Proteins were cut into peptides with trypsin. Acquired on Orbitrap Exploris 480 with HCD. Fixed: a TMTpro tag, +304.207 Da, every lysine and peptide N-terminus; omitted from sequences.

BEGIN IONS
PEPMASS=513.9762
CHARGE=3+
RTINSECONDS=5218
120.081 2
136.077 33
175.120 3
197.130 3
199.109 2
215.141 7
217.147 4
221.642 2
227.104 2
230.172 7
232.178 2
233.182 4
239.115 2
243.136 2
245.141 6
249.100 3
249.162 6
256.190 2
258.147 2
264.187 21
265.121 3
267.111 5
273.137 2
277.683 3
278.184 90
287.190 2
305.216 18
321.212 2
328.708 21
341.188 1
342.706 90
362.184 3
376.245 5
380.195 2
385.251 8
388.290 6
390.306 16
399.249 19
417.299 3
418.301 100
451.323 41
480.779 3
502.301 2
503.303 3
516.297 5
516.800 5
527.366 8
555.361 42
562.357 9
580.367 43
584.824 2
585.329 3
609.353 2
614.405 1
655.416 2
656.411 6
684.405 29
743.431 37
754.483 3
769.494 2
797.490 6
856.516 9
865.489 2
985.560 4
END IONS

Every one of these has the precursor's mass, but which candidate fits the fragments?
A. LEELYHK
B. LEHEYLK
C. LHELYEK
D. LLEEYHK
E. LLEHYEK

C, peptide LHELYEK. Series b and y, matched ions: 2 for A, 5 for B, 13 for C, 2 for D and 7 for E.

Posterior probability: 99%
Labelled peaks:
m/z 418.301: b1
m/z 278.184: b2++
m/z 342.706: b3++
m/z 580.367: y2
m/z 555.361: b2
m/z 451.323: y1
m/z 743.431: y3
m/z 136.077: Y immonium
m/z 684.405: b3
m/z 399.249: b4++
m/z 305.216: tag ion
m/z 390.306: a1
m/z 856.516: y4
m/z 562.357: y2-H2O
m/z 527.366: a2
m/z 215.141: EL-CO internal
m/z 656.411: a3
m/z 797.490: b4
m/z 267.111: HE internal
m/z 985.560: y5
m/z 480.779: b5++
m/z 249.100: HE-H2O internal
m/z 362.184: HEL-H2O internal
m/z 769.494: a4
m/z 243.136: EL internal
m/z 380.195: HEL internal
m/z 239.115: HE-CO internal